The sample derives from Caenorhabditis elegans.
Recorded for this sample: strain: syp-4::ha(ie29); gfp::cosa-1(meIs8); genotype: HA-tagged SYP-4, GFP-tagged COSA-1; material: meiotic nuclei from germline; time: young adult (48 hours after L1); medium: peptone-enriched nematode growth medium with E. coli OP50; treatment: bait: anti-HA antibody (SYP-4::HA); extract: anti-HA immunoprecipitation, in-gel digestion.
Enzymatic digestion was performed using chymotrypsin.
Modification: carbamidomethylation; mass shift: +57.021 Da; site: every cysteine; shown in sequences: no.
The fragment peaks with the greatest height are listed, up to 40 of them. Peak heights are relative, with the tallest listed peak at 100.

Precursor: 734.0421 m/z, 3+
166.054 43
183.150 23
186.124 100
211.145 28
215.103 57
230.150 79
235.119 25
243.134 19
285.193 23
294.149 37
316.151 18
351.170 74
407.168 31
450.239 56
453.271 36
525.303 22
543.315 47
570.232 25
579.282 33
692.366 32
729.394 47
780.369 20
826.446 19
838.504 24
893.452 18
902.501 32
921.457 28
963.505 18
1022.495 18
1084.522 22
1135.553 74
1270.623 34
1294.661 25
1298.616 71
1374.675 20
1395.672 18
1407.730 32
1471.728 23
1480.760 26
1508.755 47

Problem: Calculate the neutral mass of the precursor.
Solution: Applying (m/z − 1.00728) × 3 yields 2199.104 Da.

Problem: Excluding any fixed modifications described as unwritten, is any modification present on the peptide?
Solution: Yes, it has oxidation on M19.

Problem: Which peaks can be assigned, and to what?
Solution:
y1 +M(ox) 166.054
y2 +K 294.149
y3 +G 351.170
y4 +V 450.239
y5 +E 579.282
y6 +I 692.366
y8 +PL 902.501
y12 1374.675
y13 +P 1471.728
b2 +DV 215.103
b3 +T 316.151
b5 +KV 543.315
b6 +W 729.394
b7 +P 826.446
b8 +H 963.505
b10 +GD 1135.553
b11 +Y 1298.616
b12 +P 1395.672
b13 +L 1508.755
y2-64 230.150
y8-64 838.504
y13-64 1407.730
b5-18 525.303
a11 1270.623
a13 1480.760
internal-PL-28 183.150
internal-GK 186.124
internal-PL 211.145
internal-PH 235.119
internal-IE 243.134
internal-VGK 285.193
internal-PHGD 407.168
internal-PLIE 453.271
internal-PHGDY 570.232

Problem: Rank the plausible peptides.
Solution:
* DVTKVWPHGDYPLIEVGKM(ox), 0.99

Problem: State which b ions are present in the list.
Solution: b2, b3, b5, b6, b7, b8, b10, b11, b12 and b13.

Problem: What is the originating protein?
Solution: Catalase-2 (ctl-1, O61235), residues 294 to 312; number of other genes with the same peptide: 2.

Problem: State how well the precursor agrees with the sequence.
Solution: The error is +0.5 ppm relative to the theoretical m/z of 734.0418.

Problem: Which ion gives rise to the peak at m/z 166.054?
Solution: For m/z 166.054, the assignment is y1: the last residue (M), charge 1+.